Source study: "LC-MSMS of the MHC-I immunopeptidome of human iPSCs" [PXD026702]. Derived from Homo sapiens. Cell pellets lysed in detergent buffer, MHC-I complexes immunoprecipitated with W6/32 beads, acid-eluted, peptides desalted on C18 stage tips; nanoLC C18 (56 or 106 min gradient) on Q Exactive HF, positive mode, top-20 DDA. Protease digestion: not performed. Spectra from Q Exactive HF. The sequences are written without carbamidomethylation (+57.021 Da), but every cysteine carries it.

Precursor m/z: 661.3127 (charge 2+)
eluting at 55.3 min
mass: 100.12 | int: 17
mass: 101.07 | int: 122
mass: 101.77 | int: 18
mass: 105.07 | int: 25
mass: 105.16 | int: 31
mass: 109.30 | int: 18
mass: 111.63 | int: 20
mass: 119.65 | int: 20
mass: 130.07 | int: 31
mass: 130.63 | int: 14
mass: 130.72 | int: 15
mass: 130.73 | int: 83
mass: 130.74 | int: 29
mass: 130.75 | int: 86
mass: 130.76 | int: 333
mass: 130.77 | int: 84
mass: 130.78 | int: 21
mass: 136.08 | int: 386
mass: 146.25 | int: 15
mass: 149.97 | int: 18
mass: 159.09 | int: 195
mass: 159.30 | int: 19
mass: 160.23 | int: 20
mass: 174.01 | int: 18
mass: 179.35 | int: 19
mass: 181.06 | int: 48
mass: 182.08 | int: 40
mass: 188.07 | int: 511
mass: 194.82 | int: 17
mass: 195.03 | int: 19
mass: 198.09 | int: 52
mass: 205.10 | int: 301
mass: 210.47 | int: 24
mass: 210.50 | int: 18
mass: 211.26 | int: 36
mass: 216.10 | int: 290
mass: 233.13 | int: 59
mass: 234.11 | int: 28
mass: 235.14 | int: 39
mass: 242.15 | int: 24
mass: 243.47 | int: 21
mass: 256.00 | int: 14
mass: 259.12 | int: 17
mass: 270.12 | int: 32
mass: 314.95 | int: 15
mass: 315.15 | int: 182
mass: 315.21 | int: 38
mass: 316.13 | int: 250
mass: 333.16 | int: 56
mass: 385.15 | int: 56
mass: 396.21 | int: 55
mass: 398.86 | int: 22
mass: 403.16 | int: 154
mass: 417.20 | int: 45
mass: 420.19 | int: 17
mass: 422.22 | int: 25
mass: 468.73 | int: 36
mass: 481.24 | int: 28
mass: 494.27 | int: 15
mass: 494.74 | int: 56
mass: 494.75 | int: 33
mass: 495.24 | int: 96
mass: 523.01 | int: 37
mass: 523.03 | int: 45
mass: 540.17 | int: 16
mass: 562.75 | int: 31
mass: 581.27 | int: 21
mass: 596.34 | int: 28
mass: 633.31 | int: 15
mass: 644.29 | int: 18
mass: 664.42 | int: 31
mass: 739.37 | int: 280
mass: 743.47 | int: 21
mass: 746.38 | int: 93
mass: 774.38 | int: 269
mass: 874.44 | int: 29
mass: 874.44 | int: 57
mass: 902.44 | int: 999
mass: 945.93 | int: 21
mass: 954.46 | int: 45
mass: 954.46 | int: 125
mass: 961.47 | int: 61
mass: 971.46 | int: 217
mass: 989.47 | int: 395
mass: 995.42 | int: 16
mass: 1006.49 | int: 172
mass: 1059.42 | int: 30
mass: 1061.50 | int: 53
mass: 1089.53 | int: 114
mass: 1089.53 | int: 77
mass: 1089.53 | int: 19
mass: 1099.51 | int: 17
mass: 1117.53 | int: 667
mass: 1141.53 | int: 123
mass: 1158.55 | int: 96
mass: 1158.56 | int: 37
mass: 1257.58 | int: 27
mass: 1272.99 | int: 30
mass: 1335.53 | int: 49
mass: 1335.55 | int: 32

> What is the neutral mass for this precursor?
1320.611 Da. Working: subtract the proton mass 1.00728 from the m/z, then multiply by 2.

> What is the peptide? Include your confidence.
YPDRELQSQW, probability 0.99

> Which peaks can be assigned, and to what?
immonium Q (101.07), immonium Y (136.08), immonium W (159.09), internal QS-H2O (198.09), y1 (205.10), internal QS (216.10), a2 (233.13), internal LQ (242.15), y2-H2O (315.15), y2-NH3 (316.13), y2 (333.16), y3-NH3 (403.16), y3 (420.19), b8^2+ (495.24), internal PDRELQ (739.37), a6 (746.38), b6 (774.38), a7 (874.44), b7 (902.44), a8 (961.47), b8-H2O (971.46), b8 (989.47), y8 (1061.50), a9 (1089.53), b9-H2O (1099.51), b9 (1117.53), y9-NH3 (1141.53), y9 (1158.55)